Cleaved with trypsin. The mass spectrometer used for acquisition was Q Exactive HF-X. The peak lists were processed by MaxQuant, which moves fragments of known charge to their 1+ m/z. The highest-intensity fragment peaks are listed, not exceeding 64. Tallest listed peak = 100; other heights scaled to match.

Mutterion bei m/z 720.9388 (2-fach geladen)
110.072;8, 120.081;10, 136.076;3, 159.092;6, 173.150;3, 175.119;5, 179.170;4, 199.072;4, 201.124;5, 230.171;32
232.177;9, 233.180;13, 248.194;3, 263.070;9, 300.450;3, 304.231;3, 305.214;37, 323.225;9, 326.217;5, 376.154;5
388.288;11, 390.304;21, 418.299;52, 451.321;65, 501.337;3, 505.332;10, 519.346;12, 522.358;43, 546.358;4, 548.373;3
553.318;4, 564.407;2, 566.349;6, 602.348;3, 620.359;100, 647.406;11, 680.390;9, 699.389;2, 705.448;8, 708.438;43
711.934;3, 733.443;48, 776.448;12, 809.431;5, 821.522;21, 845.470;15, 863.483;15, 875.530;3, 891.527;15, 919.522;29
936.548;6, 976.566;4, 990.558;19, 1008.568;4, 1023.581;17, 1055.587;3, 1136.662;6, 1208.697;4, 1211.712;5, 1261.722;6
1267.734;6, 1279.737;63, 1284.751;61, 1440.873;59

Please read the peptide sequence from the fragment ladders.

Charge 2+ and m/z 720.9388 put the neutral mass of the precursor at 1439.863 Da.

y ladder, starting at 19.018 for water plus a proton, read from the C-terminus:
y1 451.321: +432.303 = K(+304.21)
y2 522.358: +71.037 = A
y3 708.438: +186.080 = W
y4 821.522: +113.084 = L/I
y5 936.548: +115.026 = D
y6 1023.581: +87.033 = S
MH+ minus the last y ion: 417.29 = L/I with the terminal +304.21

Here is the b series, read from the N-terminus and starting from a proton (1.007):
b1 418.299: +417.292 = L/I with the terminal +304.21
b2 505.332: +87.033 = S
b3 620.359: +115.027 = D
b4 733.443: +113.084 = L/I
b5 919.522: +186.079 = W
b6 990.558: +71.036 = A
Going from the last b ion to the whole peptide (MH+ minus water): 432.30 = K(+304.21)

Matched to (tmtpro)-LSDIWAK(tmtpro), 1439.863 Da calc. Note that the steps do not separate L from I.

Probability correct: 99%
Fragment assignments: 451.321: y1 +K(tmtpro), 522.358: y2 +A, 708.438: y3 +W, 821.522: y4 +I, 936.548: y5 +D, 1023.581: y6 +S, 418.299: b1 +(tmtpro)-L, 505.332: b2 +S, 620.359: b3 +D, 733.443: b4 +I, 919.522: b5 +W, 990.558: b6 +A, 602.348: b3-H2O, 390.304: a1, 705.448: a4, 891.527: a5, 711.934: parent-H2O++, 1440.873: parent, 159.092: W immonium, 305.214: whole tag